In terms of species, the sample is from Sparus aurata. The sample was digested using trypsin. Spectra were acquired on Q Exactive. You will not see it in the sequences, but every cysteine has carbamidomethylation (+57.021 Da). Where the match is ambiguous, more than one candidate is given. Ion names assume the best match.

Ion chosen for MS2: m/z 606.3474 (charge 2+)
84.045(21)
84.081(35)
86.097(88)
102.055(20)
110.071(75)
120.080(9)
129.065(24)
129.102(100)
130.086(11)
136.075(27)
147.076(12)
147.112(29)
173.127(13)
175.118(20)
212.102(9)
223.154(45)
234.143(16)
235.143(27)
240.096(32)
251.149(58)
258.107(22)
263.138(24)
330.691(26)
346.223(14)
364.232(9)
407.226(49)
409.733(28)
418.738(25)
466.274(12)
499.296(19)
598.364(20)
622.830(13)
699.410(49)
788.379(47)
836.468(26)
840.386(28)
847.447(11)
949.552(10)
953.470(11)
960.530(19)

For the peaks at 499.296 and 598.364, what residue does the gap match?
Measured gap 99.068 versus residue mass 99.068: a match to valine (V).

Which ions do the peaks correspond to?
175.118 y1 +R
499.296 y5
598.364 y6 +V
699.410 y7 +T
836.468 y8 +H
418.738 y8++
949.552 y9 +I
263.138 b2 +YV
409.733 y8-H2O++
466.274 y9-H2O++
235.143 a2
86.097 Imm-L/I
110.071 Imm-H
136.075 Imm-Y

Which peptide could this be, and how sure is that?
YVIHTVGPVAR (0.99)

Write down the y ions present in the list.
y1, y5, y6, y7, y8 and y9.

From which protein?
Mono-ADP ribosylhydrolase 2 (macrod2, A0A671YPJ0), residues 134 to 144.

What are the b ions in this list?
b2.